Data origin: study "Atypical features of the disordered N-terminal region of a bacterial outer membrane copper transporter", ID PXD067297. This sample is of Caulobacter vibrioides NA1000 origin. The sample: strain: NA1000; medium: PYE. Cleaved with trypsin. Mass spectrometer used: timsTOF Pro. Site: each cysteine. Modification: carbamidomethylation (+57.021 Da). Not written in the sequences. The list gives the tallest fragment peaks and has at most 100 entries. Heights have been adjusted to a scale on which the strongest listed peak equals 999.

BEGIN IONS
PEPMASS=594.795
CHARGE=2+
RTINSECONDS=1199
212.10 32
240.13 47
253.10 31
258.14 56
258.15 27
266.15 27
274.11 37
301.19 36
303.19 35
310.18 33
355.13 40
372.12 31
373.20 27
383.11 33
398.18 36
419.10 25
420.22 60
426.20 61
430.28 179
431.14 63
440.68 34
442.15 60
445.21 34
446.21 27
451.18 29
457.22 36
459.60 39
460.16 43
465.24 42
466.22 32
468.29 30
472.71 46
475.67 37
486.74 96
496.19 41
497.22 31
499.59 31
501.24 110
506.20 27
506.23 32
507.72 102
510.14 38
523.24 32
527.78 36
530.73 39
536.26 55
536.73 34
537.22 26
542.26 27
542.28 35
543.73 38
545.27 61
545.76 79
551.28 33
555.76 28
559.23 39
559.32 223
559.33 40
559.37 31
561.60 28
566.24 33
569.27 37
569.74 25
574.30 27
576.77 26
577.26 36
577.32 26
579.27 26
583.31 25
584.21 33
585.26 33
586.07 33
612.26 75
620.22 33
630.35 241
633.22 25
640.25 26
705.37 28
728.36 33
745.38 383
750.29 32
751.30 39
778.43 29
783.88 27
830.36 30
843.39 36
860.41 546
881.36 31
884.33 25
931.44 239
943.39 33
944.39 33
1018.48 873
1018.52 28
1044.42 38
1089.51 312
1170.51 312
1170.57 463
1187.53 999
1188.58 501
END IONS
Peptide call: VASADDAEAALR
ID confidence: very strong
Next best: none
Explained intensity: 49%; Bond coverage: 9 of 11; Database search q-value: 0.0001; Source protein: Ribosomal RNA small subunit methyltransferase I (rsmI, A0A0H3C5A7); Taxon: Caulobacter vibrioides
What each peak is:
240.13: b3-H2O
258.15: b3
373.20: y7²⁺
426.20: b5-H2O
430.28: y4
431.14: DDAE internal
457.22: y9-H2O²⁺
466.22: y9²⁺
501.24: y10-NH3²⁺
536.26: y11-H2O²⁺
542.28: y5-NH3
545.27: y11²⁺
559.23: b6
559.32: y5
612.26: b7-H2O
630.35: y6
728.36: y7-NH3
745.38: y7
830.36: b9
843.39: y8-NH3
860.41: y8
931.44: y9
1018.48: y10
1089.51: y11
1188.58: prec